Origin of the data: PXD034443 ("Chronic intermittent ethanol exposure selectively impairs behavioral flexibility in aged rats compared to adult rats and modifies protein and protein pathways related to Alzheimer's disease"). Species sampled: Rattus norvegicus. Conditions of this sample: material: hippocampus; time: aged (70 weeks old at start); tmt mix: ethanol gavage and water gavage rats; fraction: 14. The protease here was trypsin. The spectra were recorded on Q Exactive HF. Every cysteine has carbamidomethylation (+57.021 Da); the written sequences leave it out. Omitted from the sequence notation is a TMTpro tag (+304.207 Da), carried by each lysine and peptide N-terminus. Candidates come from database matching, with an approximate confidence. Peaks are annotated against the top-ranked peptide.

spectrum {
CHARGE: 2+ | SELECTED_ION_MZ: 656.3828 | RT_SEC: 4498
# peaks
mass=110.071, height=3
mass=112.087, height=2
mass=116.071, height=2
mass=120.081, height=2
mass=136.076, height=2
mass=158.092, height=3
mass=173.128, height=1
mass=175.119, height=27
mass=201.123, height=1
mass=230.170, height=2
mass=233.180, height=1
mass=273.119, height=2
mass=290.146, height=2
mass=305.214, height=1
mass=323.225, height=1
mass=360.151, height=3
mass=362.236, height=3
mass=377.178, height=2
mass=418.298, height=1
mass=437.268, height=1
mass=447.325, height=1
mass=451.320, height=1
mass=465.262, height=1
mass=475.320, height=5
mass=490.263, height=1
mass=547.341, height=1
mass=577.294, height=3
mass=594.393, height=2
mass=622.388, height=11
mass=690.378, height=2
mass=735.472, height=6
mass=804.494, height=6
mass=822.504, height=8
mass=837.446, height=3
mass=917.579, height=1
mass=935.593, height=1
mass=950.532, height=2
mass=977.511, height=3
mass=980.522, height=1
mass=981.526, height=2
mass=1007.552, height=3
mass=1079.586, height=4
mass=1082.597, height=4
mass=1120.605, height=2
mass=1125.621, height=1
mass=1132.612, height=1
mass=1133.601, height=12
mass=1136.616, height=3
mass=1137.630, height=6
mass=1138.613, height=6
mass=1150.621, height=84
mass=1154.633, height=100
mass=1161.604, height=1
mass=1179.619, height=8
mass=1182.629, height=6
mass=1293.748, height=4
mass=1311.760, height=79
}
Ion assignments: 175.119 y1+ +R, 290.146 y2+ +D, 377.178 y3+ +S, 490.263 y4+ +I, 577.294 y5+ +S, 690.378 y6+ +I, 837.446 y7+ +F, 950.532 y8+ +L, 362.236 b1+ +G, 475.320 b2+ +L, 622.388 b3+ +F, 735.472 b4+ +I, 822.504 b5+ +S, 935.593 b6+ +I, 158.092 y1-NH3+, 273.119 y2-NH3+, 360.151 y3-NH3+, 804.494 b5-H2O+, 917.579 b6-H2O+, 447.325 a2+, 594.393 a3+, 1311.760 p+, 112.087 immonium R-NH3, 120.081 immonium F, 305.214 tag ion
Possible peptides:
1. GLFISISDR (0.99)
Theoretical neutral mass: 1310.7519 Da; Cleavages seen: 8 of 8; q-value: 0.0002; From protein: Malic enzyme (Me2, A0A0G2K502); Protein positions: 146-154; Taxon: Rattus norvegicus; Neutral mass: 1310.751 Da; Residues the ladder does not order: none